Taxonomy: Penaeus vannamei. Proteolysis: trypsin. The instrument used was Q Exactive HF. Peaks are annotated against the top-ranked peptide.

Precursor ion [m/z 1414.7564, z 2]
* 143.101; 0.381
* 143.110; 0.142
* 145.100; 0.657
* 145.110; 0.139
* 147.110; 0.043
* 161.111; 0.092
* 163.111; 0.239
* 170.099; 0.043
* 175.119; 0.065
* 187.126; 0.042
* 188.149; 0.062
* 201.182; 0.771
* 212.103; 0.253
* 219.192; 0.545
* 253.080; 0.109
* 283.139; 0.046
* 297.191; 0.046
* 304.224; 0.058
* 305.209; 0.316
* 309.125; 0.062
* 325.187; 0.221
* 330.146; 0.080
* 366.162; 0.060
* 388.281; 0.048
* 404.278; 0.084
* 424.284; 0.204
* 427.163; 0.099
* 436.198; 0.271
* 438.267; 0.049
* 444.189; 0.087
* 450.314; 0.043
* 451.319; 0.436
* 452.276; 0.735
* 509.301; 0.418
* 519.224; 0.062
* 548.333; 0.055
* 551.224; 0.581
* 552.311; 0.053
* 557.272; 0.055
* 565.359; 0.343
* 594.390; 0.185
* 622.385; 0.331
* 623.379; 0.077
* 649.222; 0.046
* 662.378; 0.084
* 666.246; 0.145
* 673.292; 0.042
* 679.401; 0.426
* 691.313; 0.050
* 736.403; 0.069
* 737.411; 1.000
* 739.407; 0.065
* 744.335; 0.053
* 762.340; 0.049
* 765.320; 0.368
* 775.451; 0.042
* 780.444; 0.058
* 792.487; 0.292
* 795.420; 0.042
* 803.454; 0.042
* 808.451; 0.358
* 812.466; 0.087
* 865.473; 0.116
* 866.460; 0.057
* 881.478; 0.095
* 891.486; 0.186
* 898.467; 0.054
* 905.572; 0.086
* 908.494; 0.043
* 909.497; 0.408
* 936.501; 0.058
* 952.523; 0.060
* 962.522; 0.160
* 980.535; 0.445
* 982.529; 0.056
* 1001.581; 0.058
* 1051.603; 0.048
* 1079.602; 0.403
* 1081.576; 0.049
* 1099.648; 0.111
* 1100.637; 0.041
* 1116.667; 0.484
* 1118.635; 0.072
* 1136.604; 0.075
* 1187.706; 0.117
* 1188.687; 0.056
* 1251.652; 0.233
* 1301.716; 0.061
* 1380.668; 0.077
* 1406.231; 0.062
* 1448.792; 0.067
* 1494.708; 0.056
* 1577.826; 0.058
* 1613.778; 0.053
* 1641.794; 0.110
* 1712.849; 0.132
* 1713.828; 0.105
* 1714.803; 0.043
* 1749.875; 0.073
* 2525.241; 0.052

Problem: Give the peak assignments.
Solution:
451.319	y1
565.359	y2
679.401	y3
792.487	y4
905.572	y5
1116.667	y7
1187.706	y8
452.276	b1
509.301	b2
622.385	b3
737.411	b4
808.451	b5
909.497	b6
980.535	b7
1079.602	b8
1251.652	b10
1641.794	b14
1712.849	b15
548.333	y2-NH3
662.378	y3-NH3
775.451	y4-NH3
1099.648	y7-NH3
866.460	y14-H2O^2+
891.486	b6-H2O
962.522	b7-H2O
424.284	a1
594.390	a3
1051.603	a8
1406.231	parent-NH3^2+
212.103	internal PN
283.139	internal APN
325.187	internal PNI
438.267	internal PNIL
552.311	internal PNILN
305.209	intact tag

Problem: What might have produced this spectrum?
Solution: (+304.21)-FGLDATAVGDEGGFAPNILNNK(+304.21) (99%)